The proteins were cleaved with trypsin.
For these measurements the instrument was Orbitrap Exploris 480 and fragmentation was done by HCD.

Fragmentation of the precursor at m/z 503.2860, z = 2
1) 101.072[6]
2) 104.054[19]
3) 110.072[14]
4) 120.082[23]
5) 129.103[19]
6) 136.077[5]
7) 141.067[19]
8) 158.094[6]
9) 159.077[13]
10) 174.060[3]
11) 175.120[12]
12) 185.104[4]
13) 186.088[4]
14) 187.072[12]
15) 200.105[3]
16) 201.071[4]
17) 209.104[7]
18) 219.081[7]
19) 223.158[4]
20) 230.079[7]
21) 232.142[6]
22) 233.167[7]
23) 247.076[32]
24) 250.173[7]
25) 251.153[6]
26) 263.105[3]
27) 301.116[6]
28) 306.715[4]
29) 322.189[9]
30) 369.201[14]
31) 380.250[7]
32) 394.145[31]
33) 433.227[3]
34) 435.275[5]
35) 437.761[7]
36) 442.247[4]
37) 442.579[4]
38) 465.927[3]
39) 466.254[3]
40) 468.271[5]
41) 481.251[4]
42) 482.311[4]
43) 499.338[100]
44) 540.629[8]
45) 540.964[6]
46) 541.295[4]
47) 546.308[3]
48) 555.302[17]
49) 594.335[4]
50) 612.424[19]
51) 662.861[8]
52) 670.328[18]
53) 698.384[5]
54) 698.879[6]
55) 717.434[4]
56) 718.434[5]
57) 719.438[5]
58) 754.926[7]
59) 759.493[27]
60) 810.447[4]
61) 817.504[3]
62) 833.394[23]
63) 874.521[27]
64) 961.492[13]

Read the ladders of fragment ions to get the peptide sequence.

Precursor: m/z 503.2860; charge: 2+; neutral mass: 1004.557 Da.

y ladder, starting at 19.018 for water plus a proton, read from the C-terminus:
y1 175.120: +156.102 = R
y 499.338: +324.218 = an unassigned stretch
y 612.424: +113.086 = L/I
y 759.493: +147.069 = F
y 874.521: +115.028 = D
Mass difference, last y ion to MH+: 131.04 = M

b ladder, read from the N-terminal end, beginning with a proton (1.007):
b2 247.076: +246.069 = a gap (could be D + M, in either order)
b3 394.145: +147.069 = F

These steps get as far as MDFL[324.218]R, leaving the gaps open. Read L as L or I.

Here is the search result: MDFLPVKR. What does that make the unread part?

PVK accounts for the 324.218 gap (calc. 324.216).
Peptide mass: 1004.548 Da (calculated).

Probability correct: 99%
Labelled peaks: 499.34 [y4], 247.08 [b2], 394.15 [b3], 759.49 [y6], 874.52 [y7], 120.08 [immonium F], 104.05 [immonium M], 612.42 [y5], 175.12 [y1], 219.08 [a2], 250.17 [y4++], 380.25 [y6++], 437.76 [y7++], 158.09 [y1-NH3], 482.31 [y4-NH3], 306.72 [y5++], 263.11 [internal-DF]